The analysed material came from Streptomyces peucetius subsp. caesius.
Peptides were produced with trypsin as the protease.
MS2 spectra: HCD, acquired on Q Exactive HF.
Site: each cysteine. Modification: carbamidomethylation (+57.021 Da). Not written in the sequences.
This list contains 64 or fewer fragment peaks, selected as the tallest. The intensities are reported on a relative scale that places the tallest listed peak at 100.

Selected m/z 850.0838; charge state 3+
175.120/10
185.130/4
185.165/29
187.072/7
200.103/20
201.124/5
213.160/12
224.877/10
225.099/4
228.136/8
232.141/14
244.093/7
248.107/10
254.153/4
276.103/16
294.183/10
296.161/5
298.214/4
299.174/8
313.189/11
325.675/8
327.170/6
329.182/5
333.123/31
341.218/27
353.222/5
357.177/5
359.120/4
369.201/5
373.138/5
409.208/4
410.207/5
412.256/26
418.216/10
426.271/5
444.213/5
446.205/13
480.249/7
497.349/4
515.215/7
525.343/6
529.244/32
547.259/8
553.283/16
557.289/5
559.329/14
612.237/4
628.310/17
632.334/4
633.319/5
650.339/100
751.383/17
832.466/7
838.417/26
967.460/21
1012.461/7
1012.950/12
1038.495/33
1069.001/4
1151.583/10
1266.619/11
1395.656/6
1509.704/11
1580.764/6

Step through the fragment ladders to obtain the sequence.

The 3+ precursor ion, m/z 850.0838, has neutral mass 2547.230 Da.

y series, C-terminal residue first, counted from water plus a proton (19.018):
y1 175.120: +156.102 = R
y2 232.141: +57.021 = G
y3 369.201: +137.060 = H
y5 553.283: +184.082 = maybe P + S; order not shown
y6 650.339: +97.056 = P
y7 751.383: +101.044 = T
y8 838.417: +87.034 = S
y9 967.460: +129.043 = E
y10 1038.495: +71.035 = A
y11 1151.583: +113.088 = L/I
y12 1266.619: +115.036 = D
y13 1395.656: +129.037 = E
y14 1509.704: +114.048 = N
From the end of the y ladder to the whole peptide (MH+): 1038.53 = a gap, not read here

b ions in order from the N-terminus, measured from a proton (1.007):
b2 213.160: +212.153 = maybe L/I + V; order not shown
b3 341.218: +128.058 = Q
b4 412.256: +71.038 = A
b5 525.343: +113.087 = L/I

From b 525.343, y 1509.704 and the neutral mass: 514.20 = a gap, not read here

That gives <gap 212.153>QAL<gap 514.20>NEDLAESTP<gap 184.082>HGR; these steps do not settle the rest. L stands for leucine or isoleucine, which have the same mass.

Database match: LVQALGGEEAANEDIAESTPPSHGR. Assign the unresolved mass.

LV accounts for the 212.153 gap (calc. 212.152).
GGEEAA accounts for the 514.20 gap (calc. 514.202).
PS accounts for the 184.082 gap (calc. 184.085).
Whole peptide: calculated 2547.220 Da, measured 2547.230.

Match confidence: 0.99
Peaks accounted for: 175.120 y1, 232.141 y2, 369.201 y3, 553.283 y5, 650.339 y6, 325.675 y6^2, 751.383 y7, 838.417 y8, 967.460 y9, 1038.495 y10, 1151.583 y11, 1266.619 y12, 1395.656 y13, 1509.704 y14, 1012.461 y20^2, 1069.001 y21^2, 213.160 b2, 341.218 b3, 412.256 b4, 525.343 b5, 632.334 y6-18, 633.319 y6-17, 185.165 a2, 497.349 a5, 185.130 AL internal, 187.072 GE internal, 200.103 QA internal, 225.099 SH internal, 228.136 VQ internal, 244.093 NE internal, 296.161 TPP internal, 299.174 VQA internal, 313.189 QAL internal, 357.177 LGGE internal, 359.120 NED internal, 373.138 GGEE internal